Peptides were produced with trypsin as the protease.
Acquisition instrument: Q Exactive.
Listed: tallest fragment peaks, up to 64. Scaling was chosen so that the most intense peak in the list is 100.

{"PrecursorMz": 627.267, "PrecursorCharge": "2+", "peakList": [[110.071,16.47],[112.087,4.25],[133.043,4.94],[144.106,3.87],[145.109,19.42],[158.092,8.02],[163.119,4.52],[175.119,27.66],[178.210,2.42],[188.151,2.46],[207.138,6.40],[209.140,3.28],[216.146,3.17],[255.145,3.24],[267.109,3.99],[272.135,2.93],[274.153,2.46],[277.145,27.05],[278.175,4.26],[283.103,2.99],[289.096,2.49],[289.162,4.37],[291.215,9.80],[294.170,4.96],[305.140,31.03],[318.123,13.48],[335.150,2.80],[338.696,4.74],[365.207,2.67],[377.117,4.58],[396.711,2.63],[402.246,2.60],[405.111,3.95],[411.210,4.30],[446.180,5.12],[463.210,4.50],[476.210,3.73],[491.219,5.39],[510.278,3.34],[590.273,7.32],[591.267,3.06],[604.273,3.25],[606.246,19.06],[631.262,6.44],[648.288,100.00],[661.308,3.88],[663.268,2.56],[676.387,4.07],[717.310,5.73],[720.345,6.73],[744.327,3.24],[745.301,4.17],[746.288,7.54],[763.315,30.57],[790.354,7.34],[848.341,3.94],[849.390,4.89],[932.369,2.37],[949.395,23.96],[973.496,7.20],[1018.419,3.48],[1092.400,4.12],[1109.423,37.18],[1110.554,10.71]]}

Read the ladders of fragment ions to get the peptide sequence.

The neutral mass of the precursor (m/z 627.267, 2+) is 1252.519 Da.

y series, C-terminal end first, starting from the mass of water plus a proton (19.018):
y1 175.119: +156.101 = R
y2 335.150: +160.031 = C(+57.02)
y? 463.210: +128.060 = possibly Q, or A + G
y? 591.267: +128.057 = Q
y? 648.288: +57.021 = G
y? 763.315: +115.027 = tentatively D
y? 949.395: +186.080 = W
Step from the last y ion to MH+: 304.13 = C(+57.02) with the terminal +144.10

b series | from N-terminus | start H+ (1.007):
b1 305.140: +304.133 = C(+57.02) with the terminal +144.10
b2 491.219: +186.079 = W
b3 606.246: +115.027 = tentatively D
b4 663.268: +57.022 = G
b6 848.341: +185.073 = possibly A + N, or G + Q
From the last b ion to the whole peptide (MH+ - H2O): 387.18 = a gap, not read here

From b 848.341, y 463.210 and the neutral mass: 57.02 = G
From b 848.341, y 335.150 and the neutral mass: 71.04 = A

Combined: [iTRAQ4plex]-C[Carbamidomethyl]W<gap 115.027>GQGAC[Carbamidomethyl]R. These steps give only the mass of each gap.

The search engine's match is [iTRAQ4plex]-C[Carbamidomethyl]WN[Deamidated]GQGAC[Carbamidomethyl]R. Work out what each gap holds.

N[Deamidated] accounts for the 115.027 gap (calc. 115.027).
The whole peptide comes to 1252.520 Da, against 1252.519 measured.

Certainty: secure, 99%
Marked peaks:
R-NH3 immonium 112.09
C(cam) immonium 133.04
whole tag 145.11
y1-NH3 158.09
y1 175.12
a1 277.15
int(GAC[Carbamidomethyl]) 289.10
b1 305.14
y2-NH3 318.12
y2 335.15
y4-NH3 446.18
y4 463.21
b2 491.22
y5 591.27
b3 606.25
y6-NH3 631.26
y6 648.29
b4 663.27
y7-NH3 746.29
y7 763.32
b6 848.34
y8-NH3 932.37
y8 949.40